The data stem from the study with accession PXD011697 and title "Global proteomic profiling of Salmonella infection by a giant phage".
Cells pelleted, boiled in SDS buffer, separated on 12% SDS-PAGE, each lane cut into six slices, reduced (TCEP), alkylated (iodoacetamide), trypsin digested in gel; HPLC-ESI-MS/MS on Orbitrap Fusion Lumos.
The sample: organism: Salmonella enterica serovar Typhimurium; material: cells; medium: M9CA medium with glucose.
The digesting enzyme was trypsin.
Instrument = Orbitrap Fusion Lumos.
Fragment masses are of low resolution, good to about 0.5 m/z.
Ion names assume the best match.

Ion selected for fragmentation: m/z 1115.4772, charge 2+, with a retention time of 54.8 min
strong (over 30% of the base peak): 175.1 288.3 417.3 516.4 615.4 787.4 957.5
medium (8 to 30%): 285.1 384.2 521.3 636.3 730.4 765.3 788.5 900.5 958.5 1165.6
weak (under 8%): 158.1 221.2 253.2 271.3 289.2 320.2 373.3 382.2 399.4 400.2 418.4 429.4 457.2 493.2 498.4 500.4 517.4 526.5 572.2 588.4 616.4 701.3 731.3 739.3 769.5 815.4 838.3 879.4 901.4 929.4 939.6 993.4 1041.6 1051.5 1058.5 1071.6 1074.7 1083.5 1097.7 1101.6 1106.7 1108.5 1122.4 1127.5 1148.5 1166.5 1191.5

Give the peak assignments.
- 175.1: y1 +R
- 288.3: y2 +I
- 417.3: y3 +E
- 516.4: y4 +V
- 615.4: y5 +V
- 730.4: y6 +D
- 787.4: y7 +G
- 900.5: y8 +I
- 957.5: y9 +G
- 1108.5: y10 +C[Trioxidation]
- 285.1: b2 +M[Oxidation]H
- 384.2: b3 +V
- 521.3: b4 +H
- 636.3: b5 +D
- 765.3: b6 +E
- 879.4: b7 +N
- 993.4: b8 +N
- 1122.4: b9 +E
- 158.1: y1-NH3
- 271.3: y2-NH3
- 498.4: y4-H2O
- 769.5: y7-H2O
- 939.6: y9-H2O
- 493.2: a4
- 418.4: y3 13C
- 517.4: y4 13C
- 616.4: y5 13C
- 731.3: y6 13C
- 788.5: y7 13C
- 901.4: y8 13C
- 958.5: y9 13C

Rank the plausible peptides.
M[Oxidation]HVHDENNEC[Trioxidation]GIGDVVEIR
Confidence in the match: 90%
Next best: none

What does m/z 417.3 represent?
At m/z 417.3: y3, corresponding to the last 3 residues (EIR), charge 1+.